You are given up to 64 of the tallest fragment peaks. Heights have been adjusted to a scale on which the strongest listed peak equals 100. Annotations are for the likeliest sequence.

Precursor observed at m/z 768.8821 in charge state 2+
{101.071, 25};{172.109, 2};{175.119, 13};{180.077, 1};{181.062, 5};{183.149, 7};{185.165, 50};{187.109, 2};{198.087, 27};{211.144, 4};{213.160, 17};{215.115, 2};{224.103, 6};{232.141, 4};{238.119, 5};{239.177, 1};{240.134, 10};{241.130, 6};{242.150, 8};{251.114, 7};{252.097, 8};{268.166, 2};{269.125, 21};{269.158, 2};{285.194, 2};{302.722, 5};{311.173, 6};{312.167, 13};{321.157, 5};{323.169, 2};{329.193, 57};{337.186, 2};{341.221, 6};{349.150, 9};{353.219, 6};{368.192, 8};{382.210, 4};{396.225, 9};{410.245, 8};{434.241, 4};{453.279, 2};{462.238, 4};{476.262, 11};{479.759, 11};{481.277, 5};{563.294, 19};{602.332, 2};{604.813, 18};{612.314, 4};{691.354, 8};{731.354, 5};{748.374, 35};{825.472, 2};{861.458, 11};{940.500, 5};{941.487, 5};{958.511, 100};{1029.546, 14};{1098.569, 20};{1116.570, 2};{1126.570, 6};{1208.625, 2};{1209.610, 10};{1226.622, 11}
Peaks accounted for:
y1 +R	175.119
y2 +G	232.141
y3 +P	329.193
y4 +F	476.262
y5 +S	563.294
y6 +Q	691.354
y7 +G	748.374
y8 +L	861.458
y9 +P	958.511
y9++	479.759
y10 +A	1029.546
b2 +VI	213.160
b3 +Q	341.221
y2-NH3	215.115
y3-NH3	312.167
y7-NH3	731.354
y9-H2O	940.500
y9-NH3	941.487
y11-H3PO4	1098.569
y12-H3PO4	1226.622
b5-H3PO4	481.277
a2	185.165
PL-CO internal	183.149
PL internal	211.144
IQ internal	242.150
PLG internal	268.166
PLGQ internal	396.225
imm(Q)	101.071
Best candidate: VIQS[+79.9663]APLGQSFPGR
ID confidence: confident, 99%
Formula: C65H106N19O22P; Calculated mass: 1535.7497 Da; Explained intensity: 69%; Cleavages seen: 12 of 13; Protein's organism: Neurospora crassa; Observed mass: 1535.750 Da; Order not fixed by the main ion series: V1-I2

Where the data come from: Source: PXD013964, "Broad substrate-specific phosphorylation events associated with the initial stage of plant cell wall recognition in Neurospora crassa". Sample source (organism): Neurospora crassa. Experimental condition: strain: FGSC 2489; genotype: wild type; medium: Vogel's salts, pre-grown on 2% sucrose; treatment: glucomannodextrins; dose: 2 mM; time: 2 minute; extract: IMAC phosphopeptide enrichment. Protease used: trypsin. Acquisition was done on Q Exactive.